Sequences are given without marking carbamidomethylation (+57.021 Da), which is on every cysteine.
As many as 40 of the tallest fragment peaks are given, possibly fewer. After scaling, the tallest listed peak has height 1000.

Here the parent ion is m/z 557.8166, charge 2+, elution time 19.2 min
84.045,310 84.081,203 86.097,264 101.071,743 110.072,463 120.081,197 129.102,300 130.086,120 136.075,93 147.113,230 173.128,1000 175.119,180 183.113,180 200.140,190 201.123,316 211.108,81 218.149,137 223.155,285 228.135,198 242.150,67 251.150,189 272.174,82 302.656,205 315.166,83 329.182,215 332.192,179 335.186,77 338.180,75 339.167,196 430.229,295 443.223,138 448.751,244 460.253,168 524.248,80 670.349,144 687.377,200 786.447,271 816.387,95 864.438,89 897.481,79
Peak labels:
147.113  y(1)
218.149  y(2)
332.192  y(3)
460.253  y(4)
687.377  y(6)
786.447  y(7)
201.123  b(2)
329.182  b(3)
897.481  b(8)
129.102  y(1)-H2O
130.086  y(1)-NH3
200.140  y(2)-H2O
315.166  y(3)-NH3
443.223  y(4)-NH3
670.349  y(6)-NH3
183.113  b(2)-H2O
173.128  a(2)
228.135  int. QV
242.150  int. LQ
84.045  imm(Q-NH3)
84.081  imm(K-NH3)
86.097  imm(L/I)
101.071  imm(Q)
Ranked matches:
- SLQVQVQNAK, probability 99%
Monoisotopic mass: 1113.6142 Da | Mass error: +4.0 ppm | Matched intensity: 66% | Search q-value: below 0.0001 | Measured neutral mass: 1113.619 Da | Residues whose order the peaks leave open: S1-L2, Q5-V6

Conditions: The origin of the sample is Echinococcus multilocularis. Recorded for this sample: material: metacestode vesicle tissue; method: nanoLC C18, Q Exactive, data-dependent label-free. The proteins were cleaved with trypsin. Fragmentation | HCD.